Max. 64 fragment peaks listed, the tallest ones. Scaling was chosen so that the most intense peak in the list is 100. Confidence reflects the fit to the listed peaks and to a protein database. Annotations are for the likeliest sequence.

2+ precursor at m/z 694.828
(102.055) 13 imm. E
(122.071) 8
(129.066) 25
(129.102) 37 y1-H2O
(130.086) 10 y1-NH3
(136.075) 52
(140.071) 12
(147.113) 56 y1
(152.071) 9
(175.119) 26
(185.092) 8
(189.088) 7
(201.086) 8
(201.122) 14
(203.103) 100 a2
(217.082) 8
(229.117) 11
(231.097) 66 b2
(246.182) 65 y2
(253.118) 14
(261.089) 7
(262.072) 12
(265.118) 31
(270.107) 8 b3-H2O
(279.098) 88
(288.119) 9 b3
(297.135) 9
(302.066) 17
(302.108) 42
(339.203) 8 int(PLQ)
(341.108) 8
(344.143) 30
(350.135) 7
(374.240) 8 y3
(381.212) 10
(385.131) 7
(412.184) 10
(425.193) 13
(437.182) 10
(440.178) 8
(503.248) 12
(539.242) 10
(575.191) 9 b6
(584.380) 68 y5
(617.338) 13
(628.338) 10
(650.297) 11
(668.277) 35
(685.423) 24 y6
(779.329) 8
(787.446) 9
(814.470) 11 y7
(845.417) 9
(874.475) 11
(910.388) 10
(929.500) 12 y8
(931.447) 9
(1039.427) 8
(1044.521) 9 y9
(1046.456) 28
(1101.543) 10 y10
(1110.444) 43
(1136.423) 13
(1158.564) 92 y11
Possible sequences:
1. TEGGDDETPLQVK (confident)
Explained intensity: 45%; Backbone bonds with an ion: 10 of 12; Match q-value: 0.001; Precursor neutral mass: 1387.641 Da; Order taken from the database: T1-E2, P9-L10

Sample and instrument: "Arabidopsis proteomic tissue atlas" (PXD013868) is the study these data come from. The sample is from Arabidopsis thaliana. Conditions of this sample: strain: Columbia-0; genotype: wild type. Peptides were produced with trypsin as the protease. The fragmentation method was HCD, and the measurements were made on Q Exactive HF.